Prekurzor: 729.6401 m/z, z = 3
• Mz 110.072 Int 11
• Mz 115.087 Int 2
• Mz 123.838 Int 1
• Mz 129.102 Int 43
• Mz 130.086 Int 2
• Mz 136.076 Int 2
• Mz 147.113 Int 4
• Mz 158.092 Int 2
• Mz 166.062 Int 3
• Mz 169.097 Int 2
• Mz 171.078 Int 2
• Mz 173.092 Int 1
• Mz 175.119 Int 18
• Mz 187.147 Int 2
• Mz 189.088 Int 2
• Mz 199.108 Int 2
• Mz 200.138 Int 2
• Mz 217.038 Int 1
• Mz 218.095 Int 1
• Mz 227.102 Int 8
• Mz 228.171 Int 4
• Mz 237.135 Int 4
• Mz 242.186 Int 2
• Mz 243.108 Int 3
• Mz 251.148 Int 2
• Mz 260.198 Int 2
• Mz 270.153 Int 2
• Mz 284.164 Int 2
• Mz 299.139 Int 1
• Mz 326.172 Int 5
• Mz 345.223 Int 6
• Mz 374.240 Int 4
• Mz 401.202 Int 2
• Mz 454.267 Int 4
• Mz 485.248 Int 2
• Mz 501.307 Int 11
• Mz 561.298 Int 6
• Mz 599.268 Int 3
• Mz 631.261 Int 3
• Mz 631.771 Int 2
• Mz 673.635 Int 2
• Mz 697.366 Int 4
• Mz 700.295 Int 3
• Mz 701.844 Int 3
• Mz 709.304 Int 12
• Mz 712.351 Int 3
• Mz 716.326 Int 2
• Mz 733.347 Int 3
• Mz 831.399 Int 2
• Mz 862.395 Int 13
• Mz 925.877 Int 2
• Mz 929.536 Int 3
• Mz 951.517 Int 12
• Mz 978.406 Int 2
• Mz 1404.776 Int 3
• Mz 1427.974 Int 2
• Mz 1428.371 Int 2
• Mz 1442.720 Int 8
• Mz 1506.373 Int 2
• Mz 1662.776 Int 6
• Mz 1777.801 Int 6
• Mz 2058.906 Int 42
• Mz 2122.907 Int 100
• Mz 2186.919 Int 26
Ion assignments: {"y1 +R": 175.119, "y3 +AV": 345.223, "y5 +SE": 561.298, "y7 +GD": 733.347, "y8 +E": 862.395, "y14": 1662.776, "y15 +D": 1777.801, "y1-NH3": 158.092, "y7-NH3": 716.326}
Peptide candidates:
#1 M(ox)M(ox)DDRRFPEDEGDSEAVR - 0.90
Calculated mass: 2185.9004 Da
Mass error: -0.9 ppm
Backbone bonds with an ion: 7 of 17
Protein match: 30S ribosomal protein S21, chloroplastic (LOC100828601, I1HY53)
Location: 109-126
Organism: Brachypodium distachyon
Neutral mass: 2185.898 Da

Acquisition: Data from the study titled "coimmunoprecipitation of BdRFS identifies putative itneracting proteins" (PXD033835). The biological source of the sample is Brachypodium distachyon. The sample: material: leaf; health: healthy; extract: co-immunoprecipitation eluate, in-gel trypsin digest. Enzymatic digestion was performed using trypsin. Instrument for these spectra: Q Exactive HF. These are deconvoluted peaks, so an ion of higher charge, the precursor included, can appear at its 1+ m/z.